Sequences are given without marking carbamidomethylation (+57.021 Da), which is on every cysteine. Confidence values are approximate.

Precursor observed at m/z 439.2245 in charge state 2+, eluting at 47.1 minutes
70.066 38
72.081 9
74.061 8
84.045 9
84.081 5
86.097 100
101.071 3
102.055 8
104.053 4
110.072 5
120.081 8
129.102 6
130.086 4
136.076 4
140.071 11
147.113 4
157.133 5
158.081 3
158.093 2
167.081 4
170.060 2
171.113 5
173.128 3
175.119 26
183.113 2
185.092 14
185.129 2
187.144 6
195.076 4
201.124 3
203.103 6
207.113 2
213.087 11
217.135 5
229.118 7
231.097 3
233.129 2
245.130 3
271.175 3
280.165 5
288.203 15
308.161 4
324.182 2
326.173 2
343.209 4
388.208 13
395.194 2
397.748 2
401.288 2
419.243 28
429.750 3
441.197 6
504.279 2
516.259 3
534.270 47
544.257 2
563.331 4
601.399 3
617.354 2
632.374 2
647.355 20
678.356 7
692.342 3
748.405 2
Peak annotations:
175.119  y1
288.203  y2
419.243  y3
534.270  y4
647.355  y5
324.182  y5²⁺
748.405  y6
231.097  b2
158.093  y1-NH3
271.175  y2-NH3
516.259  y4-H2O
213.087  b2-H2O
326.173  b3-H2O
441.197  b4-H2O
102.055  a1
203.103  a2
201.124  internal-LD-CO
217.135  internal-MI-CO
229.118  internal-LD
245.130  internal-MI
74.061  imm T
84.045  imm E-H2O
86.097  imm L/I
104.053  imm M
First choice: ETLDMIR, probability 99%
Elemental formula: C36H64N10O13S | Theoretical neutral mass: 876.4375 Da | Intensity explained: 60% | Bond coverage: 6 of 6 | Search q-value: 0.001 | Measured neutral mass: 876.434 Da | Residues whose order the peaks leave open: none

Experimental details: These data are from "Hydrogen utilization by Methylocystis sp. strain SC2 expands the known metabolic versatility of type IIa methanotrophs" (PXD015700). In terms of species, the sample is from Methylocystis hydrogenophila. Digestion of the proteins employed trypsin. The data come from Q Exactive.